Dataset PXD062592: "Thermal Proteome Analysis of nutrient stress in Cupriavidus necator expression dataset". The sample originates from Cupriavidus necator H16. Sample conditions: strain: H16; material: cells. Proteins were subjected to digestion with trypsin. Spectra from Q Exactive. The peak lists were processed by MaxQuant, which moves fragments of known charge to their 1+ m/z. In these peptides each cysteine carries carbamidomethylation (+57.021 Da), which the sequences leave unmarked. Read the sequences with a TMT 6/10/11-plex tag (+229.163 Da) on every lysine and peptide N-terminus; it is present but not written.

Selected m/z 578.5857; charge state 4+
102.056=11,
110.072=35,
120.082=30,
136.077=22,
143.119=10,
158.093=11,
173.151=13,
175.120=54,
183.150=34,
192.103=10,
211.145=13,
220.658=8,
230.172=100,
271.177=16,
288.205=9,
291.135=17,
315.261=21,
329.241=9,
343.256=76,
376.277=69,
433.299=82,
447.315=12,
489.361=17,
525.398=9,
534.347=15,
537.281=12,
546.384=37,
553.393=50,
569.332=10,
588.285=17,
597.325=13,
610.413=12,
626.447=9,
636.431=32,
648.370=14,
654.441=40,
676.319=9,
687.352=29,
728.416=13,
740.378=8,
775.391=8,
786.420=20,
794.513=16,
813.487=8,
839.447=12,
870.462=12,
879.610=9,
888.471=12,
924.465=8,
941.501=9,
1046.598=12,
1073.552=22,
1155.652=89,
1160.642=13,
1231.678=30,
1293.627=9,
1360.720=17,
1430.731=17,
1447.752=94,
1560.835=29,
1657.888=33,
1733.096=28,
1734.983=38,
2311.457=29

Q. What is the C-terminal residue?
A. Lysine (K)

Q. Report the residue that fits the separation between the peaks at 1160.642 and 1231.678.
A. The observed gap, 71.036, agrees with the residue mass of alanine (A), 71.037.

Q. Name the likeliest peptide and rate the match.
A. LPLTPLSEANHDYVRK (confident)

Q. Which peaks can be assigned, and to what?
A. 230.172 whole tag; 1447.752 y10+; 343.256 b1+; 376.277 y1+; 553.393 b3+; 654.441 b4+; 110.072 imm. H; 1657.888 y12+; 636.431 b4-H2O+; 1231.678 y8+; 1560.835 y11+; 136.077 imm. Y; 315.261 a1+; 1430.731 y10-NH3+; 1360.720 y9+; 794.513 y4+; 1160.642 y7+; 1046.598 y6+; 102.056 imm. E; 525.398 a3+; 626.447 a4+